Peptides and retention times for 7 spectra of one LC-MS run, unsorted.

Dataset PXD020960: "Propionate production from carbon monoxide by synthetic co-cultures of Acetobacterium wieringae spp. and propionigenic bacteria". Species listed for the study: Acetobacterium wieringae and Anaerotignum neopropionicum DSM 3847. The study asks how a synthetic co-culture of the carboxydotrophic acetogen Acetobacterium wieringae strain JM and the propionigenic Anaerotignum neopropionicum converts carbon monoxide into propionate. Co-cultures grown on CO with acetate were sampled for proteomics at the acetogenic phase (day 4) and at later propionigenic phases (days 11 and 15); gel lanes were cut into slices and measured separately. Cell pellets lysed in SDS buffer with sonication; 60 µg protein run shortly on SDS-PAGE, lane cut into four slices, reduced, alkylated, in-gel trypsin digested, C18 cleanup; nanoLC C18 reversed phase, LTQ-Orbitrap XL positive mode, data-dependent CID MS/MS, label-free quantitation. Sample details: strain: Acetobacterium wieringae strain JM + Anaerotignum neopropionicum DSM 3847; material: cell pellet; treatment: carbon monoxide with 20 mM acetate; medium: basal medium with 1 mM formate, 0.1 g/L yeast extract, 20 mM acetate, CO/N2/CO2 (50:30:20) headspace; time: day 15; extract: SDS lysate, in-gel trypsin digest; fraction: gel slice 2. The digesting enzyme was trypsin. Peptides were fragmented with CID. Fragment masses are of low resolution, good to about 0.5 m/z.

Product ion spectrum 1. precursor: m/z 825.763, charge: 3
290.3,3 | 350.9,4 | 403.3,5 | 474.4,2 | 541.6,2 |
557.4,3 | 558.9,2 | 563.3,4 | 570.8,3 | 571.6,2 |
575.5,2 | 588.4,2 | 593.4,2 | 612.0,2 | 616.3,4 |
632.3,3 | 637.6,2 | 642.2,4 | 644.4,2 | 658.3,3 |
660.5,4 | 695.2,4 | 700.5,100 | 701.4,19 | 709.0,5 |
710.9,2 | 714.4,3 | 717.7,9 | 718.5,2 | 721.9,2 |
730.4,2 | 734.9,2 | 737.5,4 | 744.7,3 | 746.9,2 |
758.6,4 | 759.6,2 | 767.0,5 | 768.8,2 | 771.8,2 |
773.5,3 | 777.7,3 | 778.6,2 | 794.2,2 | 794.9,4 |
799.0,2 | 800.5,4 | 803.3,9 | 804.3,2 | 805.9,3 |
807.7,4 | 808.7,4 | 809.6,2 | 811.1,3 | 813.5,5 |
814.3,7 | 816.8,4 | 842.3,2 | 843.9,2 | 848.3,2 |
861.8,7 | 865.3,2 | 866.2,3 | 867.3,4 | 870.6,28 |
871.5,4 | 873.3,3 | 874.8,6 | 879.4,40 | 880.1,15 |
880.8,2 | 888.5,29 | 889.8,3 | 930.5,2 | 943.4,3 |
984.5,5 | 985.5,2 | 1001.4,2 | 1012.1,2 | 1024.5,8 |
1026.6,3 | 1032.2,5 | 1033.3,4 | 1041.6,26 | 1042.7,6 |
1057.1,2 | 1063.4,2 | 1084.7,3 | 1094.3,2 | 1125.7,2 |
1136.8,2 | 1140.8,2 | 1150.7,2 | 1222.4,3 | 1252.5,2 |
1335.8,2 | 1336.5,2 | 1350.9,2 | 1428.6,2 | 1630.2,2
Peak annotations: 700.5: y6, 879.4: b18-H2O++, 888.5: b18++, 870.6: y8, 1041.6: y10, 701.4: y6 iso1, 717.7: b14++, 803.3: b16++, 1024.5: y10-NH3, 1042.7: y10 iso1, 767.0: y15++, 403.3: y3, 984.5: y9, 813.5: y7, 642.2: b6, 867.3: y17++, 871.5: y8 iso1, 1026.6: b10-H2O, 290.3: y2, 644.4: y12++, 474.4: y4, 1335.8: b13, 985.5: y9 iso1
First choice: LIKDGDTVTTSGFVGNGIPEALDR
Probability: 0.99
Retention time: 34.7 min

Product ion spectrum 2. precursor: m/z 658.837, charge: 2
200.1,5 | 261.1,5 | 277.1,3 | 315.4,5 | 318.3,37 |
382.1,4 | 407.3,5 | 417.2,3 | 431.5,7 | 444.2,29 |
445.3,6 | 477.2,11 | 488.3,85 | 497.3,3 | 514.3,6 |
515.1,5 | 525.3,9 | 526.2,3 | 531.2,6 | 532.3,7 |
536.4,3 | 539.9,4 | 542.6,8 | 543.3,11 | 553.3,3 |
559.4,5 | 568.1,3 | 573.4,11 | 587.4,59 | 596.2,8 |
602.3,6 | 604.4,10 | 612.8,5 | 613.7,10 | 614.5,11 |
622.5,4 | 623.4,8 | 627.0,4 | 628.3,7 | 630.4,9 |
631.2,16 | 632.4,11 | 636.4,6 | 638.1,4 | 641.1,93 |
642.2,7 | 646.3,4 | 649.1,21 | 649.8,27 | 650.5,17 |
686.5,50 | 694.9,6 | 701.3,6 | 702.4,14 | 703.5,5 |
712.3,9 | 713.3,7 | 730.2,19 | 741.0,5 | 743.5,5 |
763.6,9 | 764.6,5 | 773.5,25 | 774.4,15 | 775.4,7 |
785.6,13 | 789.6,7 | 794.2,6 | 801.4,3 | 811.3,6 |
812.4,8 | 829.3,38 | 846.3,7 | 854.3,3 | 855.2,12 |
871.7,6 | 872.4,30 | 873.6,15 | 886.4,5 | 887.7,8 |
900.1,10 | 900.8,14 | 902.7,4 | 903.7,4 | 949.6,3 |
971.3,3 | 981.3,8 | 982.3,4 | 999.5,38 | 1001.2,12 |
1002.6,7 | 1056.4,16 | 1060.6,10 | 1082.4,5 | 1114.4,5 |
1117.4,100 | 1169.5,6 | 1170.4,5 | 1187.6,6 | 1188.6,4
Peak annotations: 1117.4: y12, 488.3: y6, 587.4: y7, 686.5: y8, 999.5: b10, 829.3: b8, 318.3: y4, 649.8: p-H2O++, 730.2: b7, 631.2: b6, 1056.4: b11, 785.6: y9, 614.5: y13-H2O++ or b6-NH3, 1060.6: y11, 712.3: b7-H2O, 812.4: b8-NH3, 623.4: y13++, 532.3: b5, 811.3: b8-H2O, 514.3: b5-H2O, 886.4: b9, 200.1: b2, 261.1: y3, 417.2: b4
First choice: AQGC[Carbamidomethyl]DVVVGIGGGK
Probability: 0.99
Retention time: 22.6 min

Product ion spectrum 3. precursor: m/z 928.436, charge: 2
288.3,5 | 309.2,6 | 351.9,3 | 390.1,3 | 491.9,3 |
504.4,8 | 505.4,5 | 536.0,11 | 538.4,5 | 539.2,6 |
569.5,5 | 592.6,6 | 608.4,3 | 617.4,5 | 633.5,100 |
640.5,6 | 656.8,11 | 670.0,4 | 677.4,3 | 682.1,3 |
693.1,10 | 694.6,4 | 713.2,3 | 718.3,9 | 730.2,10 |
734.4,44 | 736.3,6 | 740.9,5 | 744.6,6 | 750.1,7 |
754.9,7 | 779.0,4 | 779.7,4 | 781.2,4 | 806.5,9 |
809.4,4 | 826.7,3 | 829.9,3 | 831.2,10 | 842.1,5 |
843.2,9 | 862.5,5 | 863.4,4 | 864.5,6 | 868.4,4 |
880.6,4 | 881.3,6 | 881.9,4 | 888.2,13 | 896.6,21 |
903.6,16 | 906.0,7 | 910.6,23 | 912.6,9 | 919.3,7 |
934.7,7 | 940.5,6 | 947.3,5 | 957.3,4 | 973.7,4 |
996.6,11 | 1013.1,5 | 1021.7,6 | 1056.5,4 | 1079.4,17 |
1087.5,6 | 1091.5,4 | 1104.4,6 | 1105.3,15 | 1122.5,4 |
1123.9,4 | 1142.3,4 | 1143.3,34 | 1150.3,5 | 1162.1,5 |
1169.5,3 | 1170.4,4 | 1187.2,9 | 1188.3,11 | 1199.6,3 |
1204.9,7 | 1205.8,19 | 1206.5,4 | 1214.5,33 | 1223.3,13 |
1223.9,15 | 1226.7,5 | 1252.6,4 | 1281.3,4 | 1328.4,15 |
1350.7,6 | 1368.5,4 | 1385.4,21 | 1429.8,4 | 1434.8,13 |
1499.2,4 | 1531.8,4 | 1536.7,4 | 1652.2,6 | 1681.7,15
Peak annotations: 633.5: y5, 734.4: y6, 1143.3: y9, 1214.5: y10, 1385.4: y12, 1681.7: b15, 1328.4: y11, 1105.3: b10-NH3, 1223.3: b11, 996.6: y8, 536.0: y4, 693.1: y12++, 843.2: b8-NH3, 806.5: y14++, 1104.4: b10-H2O, 881.3: y7, 288.3: y2, 957.3: b9-H2O, 1206.5: b11-NH3, 1122.5: b10, 1368.5: y12-NH3, 713.2: b7
First choice: EDLLGNAM[Oxidation]DFTPTM[Oxidation]LR
Probability: 0.99
Retention time: 38.1 min

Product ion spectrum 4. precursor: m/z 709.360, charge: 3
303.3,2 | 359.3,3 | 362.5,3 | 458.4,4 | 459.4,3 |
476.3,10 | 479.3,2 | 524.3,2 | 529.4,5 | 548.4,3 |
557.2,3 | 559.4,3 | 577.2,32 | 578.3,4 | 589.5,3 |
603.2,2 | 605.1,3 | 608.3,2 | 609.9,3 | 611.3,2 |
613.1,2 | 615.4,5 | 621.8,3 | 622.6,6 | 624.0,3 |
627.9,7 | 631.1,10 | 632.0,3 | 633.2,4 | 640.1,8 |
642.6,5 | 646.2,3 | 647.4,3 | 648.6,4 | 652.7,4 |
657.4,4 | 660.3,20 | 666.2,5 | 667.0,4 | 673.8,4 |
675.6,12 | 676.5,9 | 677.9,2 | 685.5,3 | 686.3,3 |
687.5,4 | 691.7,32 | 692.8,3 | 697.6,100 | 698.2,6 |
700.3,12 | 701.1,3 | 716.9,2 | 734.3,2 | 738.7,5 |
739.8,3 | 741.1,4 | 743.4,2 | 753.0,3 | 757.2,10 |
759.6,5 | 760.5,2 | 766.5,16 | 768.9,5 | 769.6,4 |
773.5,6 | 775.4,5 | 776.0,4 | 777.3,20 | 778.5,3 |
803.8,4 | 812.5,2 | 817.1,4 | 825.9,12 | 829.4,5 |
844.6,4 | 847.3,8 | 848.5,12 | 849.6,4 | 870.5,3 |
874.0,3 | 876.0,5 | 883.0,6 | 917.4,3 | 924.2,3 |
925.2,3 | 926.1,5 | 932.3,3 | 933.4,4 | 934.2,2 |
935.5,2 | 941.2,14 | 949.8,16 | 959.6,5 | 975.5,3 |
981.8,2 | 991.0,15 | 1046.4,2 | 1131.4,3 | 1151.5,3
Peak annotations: 577.2: y5, 777.3: y7, 949.8: y9, 766.5: b14-H2O++, 848.5: y8, 675.6: b12++, 825.9: b15++, 476.3: y4, 633.2: b5, 578.3: y5 iso1, 849.6: y8 iso1, 778.5: y7 iso1, 1151.5: y11, 975.5: b8, 734.3: b6
First choice: EKIDFTIQDSTATVTNTNK
Probability: 0.99
Retention time: 28.4 min

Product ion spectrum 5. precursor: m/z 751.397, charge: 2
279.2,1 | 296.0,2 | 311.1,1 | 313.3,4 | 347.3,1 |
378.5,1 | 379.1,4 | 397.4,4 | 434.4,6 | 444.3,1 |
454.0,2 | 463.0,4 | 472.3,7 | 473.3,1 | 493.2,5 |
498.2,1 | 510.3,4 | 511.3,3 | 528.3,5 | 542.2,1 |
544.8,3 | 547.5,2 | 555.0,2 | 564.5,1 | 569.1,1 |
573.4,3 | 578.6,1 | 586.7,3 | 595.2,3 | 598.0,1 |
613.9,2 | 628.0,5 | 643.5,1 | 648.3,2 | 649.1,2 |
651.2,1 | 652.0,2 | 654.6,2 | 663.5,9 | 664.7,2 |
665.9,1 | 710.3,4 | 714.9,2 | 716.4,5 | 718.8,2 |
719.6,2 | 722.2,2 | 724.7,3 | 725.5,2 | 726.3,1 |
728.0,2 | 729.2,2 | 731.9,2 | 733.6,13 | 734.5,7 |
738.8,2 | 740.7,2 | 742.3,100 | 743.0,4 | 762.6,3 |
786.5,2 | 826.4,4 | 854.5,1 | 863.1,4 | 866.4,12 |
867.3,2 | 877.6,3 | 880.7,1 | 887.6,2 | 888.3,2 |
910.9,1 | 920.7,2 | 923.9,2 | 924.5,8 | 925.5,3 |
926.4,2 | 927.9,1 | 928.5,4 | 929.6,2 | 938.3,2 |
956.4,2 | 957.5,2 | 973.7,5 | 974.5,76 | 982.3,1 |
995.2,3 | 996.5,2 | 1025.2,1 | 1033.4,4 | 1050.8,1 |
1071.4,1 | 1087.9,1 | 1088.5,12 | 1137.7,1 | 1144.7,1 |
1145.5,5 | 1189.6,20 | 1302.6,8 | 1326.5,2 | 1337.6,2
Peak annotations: 742.3: p-H2O++, 974.5: y9, 1189.6: y11, 1088.5: y10, 1302.6: y12, 434.4: y4, 528.3: b5, 313.3: b3, 397.4: b4-NH3, 510.3: b5-H2O, 826.4: a8, 877.6: y8, 762.6: y7, 544.8: y10++, 652.0: y12++, 938.3: b9-NH3, 648.3: y6
First choice: QAITNPDNTISSIK
Probability: 0.99
Retention time: 24.1 min

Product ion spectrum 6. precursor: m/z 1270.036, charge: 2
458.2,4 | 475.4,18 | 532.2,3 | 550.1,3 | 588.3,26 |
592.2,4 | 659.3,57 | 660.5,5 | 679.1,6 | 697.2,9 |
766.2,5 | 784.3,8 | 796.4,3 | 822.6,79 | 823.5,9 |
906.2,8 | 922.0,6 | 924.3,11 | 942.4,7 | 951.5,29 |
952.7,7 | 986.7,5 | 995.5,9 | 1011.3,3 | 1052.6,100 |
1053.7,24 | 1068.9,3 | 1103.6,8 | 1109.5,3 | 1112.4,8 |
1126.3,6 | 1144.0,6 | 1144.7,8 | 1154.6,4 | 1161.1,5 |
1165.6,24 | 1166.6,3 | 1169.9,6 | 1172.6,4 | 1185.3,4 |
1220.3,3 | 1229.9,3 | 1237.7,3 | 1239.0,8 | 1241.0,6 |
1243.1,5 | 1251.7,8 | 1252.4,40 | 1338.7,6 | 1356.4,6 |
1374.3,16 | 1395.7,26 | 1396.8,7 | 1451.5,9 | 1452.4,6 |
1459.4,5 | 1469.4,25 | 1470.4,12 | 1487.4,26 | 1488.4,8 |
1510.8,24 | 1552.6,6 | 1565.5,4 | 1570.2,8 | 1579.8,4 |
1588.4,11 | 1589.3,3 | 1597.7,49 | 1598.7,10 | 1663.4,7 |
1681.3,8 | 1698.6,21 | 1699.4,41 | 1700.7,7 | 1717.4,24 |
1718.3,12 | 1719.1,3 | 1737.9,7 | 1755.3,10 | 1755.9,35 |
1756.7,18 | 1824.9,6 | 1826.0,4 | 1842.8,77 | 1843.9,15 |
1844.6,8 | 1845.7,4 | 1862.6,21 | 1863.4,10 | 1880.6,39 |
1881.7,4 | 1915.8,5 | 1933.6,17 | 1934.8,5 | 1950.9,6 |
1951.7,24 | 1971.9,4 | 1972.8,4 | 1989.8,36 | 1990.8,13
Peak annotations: 1052.6: y9, 822.6: y7, 1842.8: y17, 659.3: y6, 1597.7: y14, 1880.6: b17, 1989.8: y18, 1755.9: y16, 951.5: y8, 1487.4: b14, 1395.7: y12, 588.3: y5, 1469.4: b14-H2O, 1053.7: y9 iso1, 1951.7: b18, 1510.8: y13, 1165.6: y10, 1698.6: y15, 1862.6: b17-H2O, 475.4: y4, 1756.7: y16 iso1, 1933.6: b18-H2O, 1374.3: b13, 1843.9: y17 iso1, 1990.8: y18 iso1, 1470.4: b14-H2O iso1, 924.3: b9-H2O, 1588.4: b15, 1863.4: b17-H2O iso1, 1598.7: y14 iso1, 995.5: y18++, 823.5: y7 iso1, 697.2: b6, 1103.6: y20-H2O++, 784.3: b7, 1488.4: b14 iso1, 1144.7: b11, 1396.8: y12 iso1, 942.4: b9, 922.0: y17++, 1126.3: b11-H2O, 1356.4: b13-H2O, 1824.9: y17-H2O, 660.5: y6 iso1, 1826.0: y17-H2O iso1, 1881.7: b17 iso1, 1971.9: y18-H2O, 458.2: y4-NH3, 1579.8: y14-H2O, 1166.6: y10 iso1, 532.2: b5-H2O, 1011.3: b10-H2O, 1589.3: b15 iso1, 550.1: b5
First choice: AEDSFFSGTSDDDITEYAIQDGR
Probability: 0.99
Retention time: 39.8 min

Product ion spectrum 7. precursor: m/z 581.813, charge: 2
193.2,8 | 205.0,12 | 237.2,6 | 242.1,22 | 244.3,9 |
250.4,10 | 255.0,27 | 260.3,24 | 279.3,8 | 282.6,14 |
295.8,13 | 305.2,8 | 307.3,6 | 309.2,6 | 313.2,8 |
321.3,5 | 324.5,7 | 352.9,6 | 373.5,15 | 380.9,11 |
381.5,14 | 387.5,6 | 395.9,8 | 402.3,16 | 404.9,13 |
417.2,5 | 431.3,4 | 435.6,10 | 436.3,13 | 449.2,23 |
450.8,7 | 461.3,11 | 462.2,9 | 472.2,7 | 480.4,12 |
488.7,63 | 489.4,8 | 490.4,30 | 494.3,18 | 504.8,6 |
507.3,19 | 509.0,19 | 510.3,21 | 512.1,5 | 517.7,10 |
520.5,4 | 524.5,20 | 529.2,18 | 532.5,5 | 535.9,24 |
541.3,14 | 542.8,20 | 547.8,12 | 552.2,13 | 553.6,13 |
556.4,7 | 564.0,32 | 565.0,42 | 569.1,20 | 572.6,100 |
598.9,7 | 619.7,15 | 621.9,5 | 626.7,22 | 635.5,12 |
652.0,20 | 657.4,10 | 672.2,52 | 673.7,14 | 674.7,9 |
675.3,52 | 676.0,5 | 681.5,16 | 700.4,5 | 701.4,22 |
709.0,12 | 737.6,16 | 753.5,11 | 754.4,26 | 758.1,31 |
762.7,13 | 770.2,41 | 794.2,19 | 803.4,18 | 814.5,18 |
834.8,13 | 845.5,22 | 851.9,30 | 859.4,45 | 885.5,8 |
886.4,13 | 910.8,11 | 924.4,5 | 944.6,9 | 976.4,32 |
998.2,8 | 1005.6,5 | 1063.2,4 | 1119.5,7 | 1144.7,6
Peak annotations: 572.6: p-H2O++, 488.7: y10++, 675.3: b8, 976.4: y10, 758.1: y8, 260.3: y2, 845.5: y9, 242.1: y2-H2O, 701.4: y7, 657.4: b8-H2O, 885.5: b10-H2O, 532.5: y11++
First choice: VSMSGGGVLDLK
Probability: 0.99
Retention time: 30.9 min